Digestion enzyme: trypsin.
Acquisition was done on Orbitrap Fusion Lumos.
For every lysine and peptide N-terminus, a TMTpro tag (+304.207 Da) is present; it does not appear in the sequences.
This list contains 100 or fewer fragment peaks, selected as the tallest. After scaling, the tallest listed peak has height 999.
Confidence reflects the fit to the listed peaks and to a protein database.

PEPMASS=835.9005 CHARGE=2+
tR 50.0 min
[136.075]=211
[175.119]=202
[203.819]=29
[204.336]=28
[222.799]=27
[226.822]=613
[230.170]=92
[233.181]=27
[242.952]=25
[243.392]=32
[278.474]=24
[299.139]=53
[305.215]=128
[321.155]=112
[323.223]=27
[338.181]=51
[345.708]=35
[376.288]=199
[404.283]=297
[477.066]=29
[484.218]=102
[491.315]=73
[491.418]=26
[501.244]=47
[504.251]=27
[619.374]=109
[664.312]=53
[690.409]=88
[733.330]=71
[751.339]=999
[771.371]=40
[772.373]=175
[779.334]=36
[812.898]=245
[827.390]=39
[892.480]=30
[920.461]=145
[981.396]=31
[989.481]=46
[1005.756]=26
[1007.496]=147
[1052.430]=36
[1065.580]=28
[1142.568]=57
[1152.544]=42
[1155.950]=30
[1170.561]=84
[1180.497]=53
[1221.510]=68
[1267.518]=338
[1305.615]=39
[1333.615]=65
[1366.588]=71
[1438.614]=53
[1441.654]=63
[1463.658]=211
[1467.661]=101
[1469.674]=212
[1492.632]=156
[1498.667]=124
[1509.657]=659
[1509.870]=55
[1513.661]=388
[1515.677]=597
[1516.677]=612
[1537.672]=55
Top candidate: VSQAS(fo)DSYYYR (90%)
Modified residues: formylation on S5 | Chemical formula: C68[13C]7H108N16[15N]2O25 | Monoisotopic mass: 1669.7909 Da | Matched intensity: 43% | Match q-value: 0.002 | Neutral mass: 1669.786 Da | Order not shown by the fragments: S5-D6
Peaks accounted for:
mz,ion
175.119,y1
338.181,y2
501.244,y3
664.312,y4
751.339,y5
981.396,y7
1052.430,y8
1180.497,y9
1267.518,y10
404.283,b1
491.315,b2
619.374,b3
690.409,b4
920.461,b6
1007.496,b7
1170.561,b8
1333.615,b9
321.155,y2-NH3
484.218,y3-NH3
733.330,y5-H2O
989.481,b7-H2O
1152.544,b8-H2O
376.288,a1
1142.568,a8
827.390,precursor-NH3^2+
136.075,immonium Y
305.215,cleaved tag